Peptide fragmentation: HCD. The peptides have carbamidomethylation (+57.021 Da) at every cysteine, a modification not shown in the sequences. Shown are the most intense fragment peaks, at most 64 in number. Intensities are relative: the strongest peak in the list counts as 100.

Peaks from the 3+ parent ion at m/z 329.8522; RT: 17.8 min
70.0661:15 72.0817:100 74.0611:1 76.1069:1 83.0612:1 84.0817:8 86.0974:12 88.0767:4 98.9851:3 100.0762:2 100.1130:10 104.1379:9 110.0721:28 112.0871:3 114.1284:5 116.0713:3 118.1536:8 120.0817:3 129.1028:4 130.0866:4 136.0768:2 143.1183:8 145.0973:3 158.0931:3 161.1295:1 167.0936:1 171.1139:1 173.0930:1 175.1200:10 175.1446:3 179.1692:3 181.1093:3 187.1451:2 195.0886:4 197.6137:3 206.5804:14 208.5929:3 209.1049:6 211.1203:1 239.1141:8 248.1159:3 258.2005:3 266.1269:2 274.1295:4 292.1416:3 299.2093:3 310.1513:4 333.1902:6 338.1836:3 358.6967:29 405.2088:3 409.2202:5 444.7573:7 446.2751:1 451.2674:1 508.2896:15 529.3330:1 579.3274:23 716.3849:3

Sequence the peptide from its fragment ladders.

Precursor at m/z 329.8522 and 3+, hence neutral mass 986.535 Da.

y series, C-terminal residue first, counted from water plus a proton (19.018):
y1 175.1200: +156.1022 = R
y2 338.1836: +163.0636 = Y
y3 451.2674: +113.0838 = L/I
y4 508.2896: +57.0222 = G
y5 579.3274: +71.0378 = A
y6 716.3849: +137.0575 = H
Interval from the last y ion to the full peptide (MH+): 271.16 = a gap of unknown composition

We read the b series from the N-terminus, starting from a proton (1.007):
b2 171.1139: +170.1066 = a gap that fits A + V, or G + L/I (order open)
b4 409.2202: +238.1063 = a gap that fits H + T (order open)

Between the cleavages of b 171.1139 and y 716.3849, by the precursor mass: 101.05 = T

Partial sequence: (170.1066 Da)THAGLYR. Leu and Ile weigh the same, so both are written L.

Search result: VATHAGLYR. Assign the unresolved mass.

170.1066 = VA (calculated 170.106)
Whole peptide: calculated 986.530 Da, measured 986.535.

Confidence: firm, 99%
Peak identities: Imm-V at 72.08; Imm-T at 74.06; Imm-L/I at 86.10; Imm-H at 110.07; Imm-R-NH3 at 112.09; Imm-Y at 136.08; a2 at 143.12; int(AT-CO) at 145.10; y1-NH3 at 158.09; b2 at 171.11; int(AT) at 173.09; y1 at 175.12; int(HA-CO) at 181.11; int(HA) at 209.10; int(TH-CO) at 211.12; int(TH) at 239.11; int(HAG) at 266.13; int(ATH-H2O) at 292.14; int(ATH) at 310.15; y2 at 338.18; y6^2 at 358.70; b4 at 409.22; y3 at 451.27; y4 at 508.29; y5 at 579.33; y6 at 716.38